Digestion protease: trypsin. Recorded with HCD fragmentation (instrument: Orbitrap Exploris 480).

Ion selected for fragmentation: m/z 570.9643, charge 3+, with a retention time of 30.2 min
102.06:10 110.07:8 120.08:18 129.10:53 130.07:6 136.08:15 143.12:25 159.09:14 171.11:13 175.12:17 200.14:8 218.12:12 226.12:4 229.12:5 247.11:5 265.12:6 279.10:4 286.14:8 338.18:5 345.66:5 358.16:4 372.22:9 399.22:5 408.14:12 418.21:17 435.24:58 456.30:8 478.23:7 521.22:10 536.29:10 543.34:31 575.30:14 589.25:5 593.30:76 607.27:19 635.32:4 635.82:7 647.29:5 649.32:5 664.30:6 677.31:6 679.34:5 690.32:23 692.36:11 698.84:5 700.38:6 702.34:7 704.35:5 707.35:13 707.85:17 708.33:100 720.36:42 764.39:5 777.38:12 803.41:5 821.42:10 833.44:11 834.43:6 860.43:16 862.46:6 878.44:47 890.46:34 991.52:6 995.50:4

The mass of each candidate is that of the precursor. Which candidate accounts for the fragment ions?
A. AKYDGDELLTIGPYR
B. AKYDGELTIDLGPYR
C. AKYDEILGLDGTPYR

C, namely AKYDEILGLDGTPYR. Count the b and y ions that match: 6 for A, 12 for B and 16 for C.

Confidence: 99%
Explained peaks:
- immonium E, 102.06
- immonium Y, 136.08
- internal-LG-CO, 143.12
- internal-LG, 171.11
- y1, 175.12
- b2, 200.14
- y3++, 218.12
- internal-LD, 229.12
- internal-YD, 279.10
- internal-GLD, 286.14
- y2, 338.18
- y6-H2O++, 345.66
- internal-DEI, 358.16
- internal-LGLD, 399.22
- internal-YDE, 408.14
- y3-NH3, 418.21
- y3, 435.24
- b4, 478.23
- internal-YDEI, 521.22
- y4, 536.29
- y5-H2O, 575.30
- y5, 593.30
- b5, 607.27
- y6-H2O, 690.32
- a6, 692.36
- b6-H2O, 702.34
- y6, 708.33
- b6, 720.36
- y7-H2O, 803.41
- y7, 821.42
- b7, 833.44
- y8-H2O, 860.43
- a8, 862.46
- y8, 878.44
- b8, 890.46
- y9, 991.52